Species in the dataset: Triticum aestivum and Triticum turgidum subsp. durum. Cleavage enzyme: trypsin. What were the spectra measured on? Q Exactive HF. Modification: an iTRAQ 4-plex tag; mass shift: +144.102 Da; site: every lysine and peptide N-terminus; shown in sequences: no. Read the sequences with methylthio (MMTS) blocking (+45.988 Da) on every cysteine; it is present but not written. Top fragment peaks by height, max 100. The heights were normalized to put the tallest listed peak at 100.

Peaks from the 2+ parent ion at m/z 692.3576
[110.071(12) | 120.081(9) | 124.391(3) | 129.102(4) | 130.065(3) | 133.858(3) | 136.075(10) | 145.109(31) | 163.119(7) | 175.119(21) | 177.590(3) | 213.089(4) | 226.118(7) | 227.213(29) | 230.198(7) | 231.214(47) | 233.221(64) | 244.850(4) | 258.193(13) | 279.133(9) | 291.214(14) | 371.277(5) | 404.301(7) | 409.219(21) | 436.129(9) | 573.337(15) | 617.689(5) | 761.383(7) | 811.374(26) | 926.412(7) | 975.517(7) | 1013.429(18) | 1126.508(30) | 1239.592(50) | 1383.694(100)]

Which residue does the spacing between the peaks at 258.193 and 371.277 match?
Difference 113.084, in line with leucine or isoleucine (L/I) (residue mass 113.084).

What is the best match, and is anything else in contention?
LLSDMGVDAYR
Confidence: 0.99
Other candidates: none close

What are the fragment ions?
- immonium Y, 136.075
- cleaved tag, 145.109
- y1, 175.119
- a1, 230.198
- b1, 258.193
- b2, 371.277
- y3, 409.219
- b4, 573.337
- y7, 811.374
- y8, 926.412
- y9, 1013.429
- y10, 1126.508
- precursor, 1383.694

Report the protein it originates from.
4-hydroxy-7-methoxy-3-oxo-3,4-dihydro-2H-1,4-benzoxazin-2-yl glucosidebeta-D-glucosidase (TRITD_5Av1G171440, A0A9R0TYM8, Triticum turgidum), residues 95 to 105; it is shared, with other genes numbering 7.